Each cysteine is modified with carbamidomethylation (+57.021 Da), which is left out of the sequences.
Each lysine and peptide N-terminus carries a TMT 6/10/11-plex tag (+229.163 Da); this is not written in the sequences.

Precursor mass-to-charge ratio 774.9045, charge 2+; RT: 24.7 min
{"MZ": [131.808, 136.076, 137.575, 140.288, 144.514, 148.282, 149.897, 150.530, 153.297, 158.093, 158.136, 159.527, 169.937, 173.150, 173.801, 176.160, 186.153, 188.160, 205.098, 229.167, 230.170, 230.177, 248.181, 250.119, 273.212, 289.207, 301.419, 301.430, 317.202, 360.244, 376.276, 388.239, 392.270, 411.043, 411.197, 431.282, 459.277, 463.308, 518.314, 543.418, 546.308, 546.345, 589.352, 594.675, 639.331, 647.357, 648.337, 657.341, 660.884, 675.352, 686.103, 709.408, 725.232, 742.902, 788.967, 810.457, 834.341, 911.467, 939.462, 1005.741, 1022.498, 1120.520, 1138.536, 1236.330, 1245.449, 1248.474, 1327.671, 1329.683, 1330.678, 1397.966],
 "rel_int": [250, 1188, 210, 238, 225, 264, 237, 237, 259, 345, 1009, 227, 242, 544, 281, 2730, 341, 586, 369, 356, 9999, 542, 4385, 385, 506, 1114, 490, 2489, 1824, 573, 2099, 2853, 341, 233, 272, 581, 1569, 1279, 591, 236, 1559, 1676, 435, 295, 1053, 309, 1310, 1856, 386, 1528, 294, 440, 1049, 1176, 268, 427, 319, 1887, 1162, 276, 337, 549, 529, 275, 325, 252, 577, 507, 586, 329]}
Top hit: SAASETYM[+15.9949]SK
Match confidence: high
Not ruled out: nothing close
Molecular formula: C60[13C]8H111N13[15N]2O23S
Calculated mass: 1547.7907 Da
Mass error: +2.4 ppm
Share of listed intensity explained: 56%
Backbone bonds with an ion: 8 of 9
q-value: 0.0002
Taxon: Mus musculus
Observed mass: 1547.794 Da
Explained peaks:
m/z 136.076: Imm-Y
m/z 230.170: cleaved tag
m/z 289.207: a1+
m/z 317.202: b1+
m/z 360.244: a2+
m/z 376.276: y1+
m/z 388.239: b2+
m/z 431.282: a3+
m/z 459.277: b3+
m/z 463.308: y2+
m/z 518.314: a4+
m/z 546.308: b4+
m/z 546.345: y3-CH4SO+
m/z 647.357: a5+
m/z 657.341: b5-H2O+
m/z 675.352: b5+
m/z 709.408: y4-CH4SO+
m/z 742.902: precursor-CH4SO++
m/z 810.457: y5-CH4SO+
m/z 911.467: a7+
m/z 939.462: b7+
m/z 1022.498: b8-CH4SO+

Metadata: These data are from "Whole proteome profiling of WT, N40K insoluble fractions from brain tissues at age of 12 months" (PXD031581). The sample was taken from Mus musculus. The proteins were cleaved with trypsin. The spectra come from Q Exactive HF, and fragmentation was by HCD.